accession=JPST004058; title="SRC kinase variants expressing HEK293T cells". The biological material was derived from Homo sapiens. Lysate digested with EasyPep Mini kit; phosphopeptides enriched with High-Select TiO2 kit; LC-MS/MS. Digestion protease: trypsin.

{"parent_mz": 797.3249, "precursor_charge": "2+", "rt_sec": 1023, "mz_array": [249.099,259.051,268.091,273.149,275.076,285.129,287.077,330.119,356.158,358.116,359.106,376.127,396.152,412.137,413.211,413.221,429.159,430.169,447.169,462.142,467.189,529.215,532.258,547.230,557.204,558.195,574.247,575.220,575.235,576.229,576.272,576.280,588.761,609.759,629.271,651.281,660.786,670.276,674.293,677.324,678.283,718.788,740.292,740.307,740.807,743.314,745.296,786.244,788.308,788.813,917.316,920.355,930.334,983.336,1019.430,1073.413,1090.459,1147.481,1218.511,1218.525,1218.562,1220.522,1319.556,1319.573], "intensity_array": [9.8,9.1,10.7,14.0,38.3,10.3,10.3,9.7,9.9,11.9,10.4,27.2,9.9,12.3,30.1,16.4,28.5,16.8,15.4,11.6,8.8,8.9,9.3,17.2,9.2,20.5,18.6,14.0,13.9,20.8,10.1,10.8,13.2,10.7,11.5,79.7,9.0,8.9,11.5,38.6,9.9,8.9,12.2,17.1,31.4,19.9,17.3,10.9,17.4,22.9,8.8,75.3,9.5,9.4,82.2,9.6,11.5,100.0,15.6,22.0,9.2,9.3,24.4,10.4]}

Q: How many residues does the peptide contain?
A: 13 residues.

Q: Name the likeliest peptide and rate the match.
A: NC[Carbamidomethyl]TAGAVY[Phospho]TYHEK 0.99

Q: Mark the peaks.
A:
413.211 → y3
576.280 → y4
677.324 → y5
920.355 → y6
1019.430 → y7
1090.459 → y8
1147.481 → y9
574.247 → y9^2+
1218.525 → y10
609.759 → y10^2+
1319.573 → y11
740.307 → y12^2+
275.076 → b2
376.127 → b3
447.169 → b4
575.220 → b6
674.293 → b7
917.316 → b8
1073.413 → y8-NH3
651.281 → y11-H2O^2+
358.116 → b3-H2O
359.106 → b3-NH3
429.159 → b4-H2O
557.204 → b6-H2O
558.195 → b6-NH3
547.230 → a6
788.308 → p-H2O^2+
788.813 → p-NH3^2+
430.169 → int(YHE)

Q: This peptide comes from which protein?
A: Nitric oxide synthase-interacting protein (NOSIP, Q9Y314), residues 7 to 19.

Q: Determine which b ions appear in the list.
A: b2, b3, b4, b6, b7 and b8.

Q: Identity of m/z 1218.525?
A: The signal at m/z 1218.525 is annotated y10: the last 10 residues (AGAVYTYHEK), charge 1+.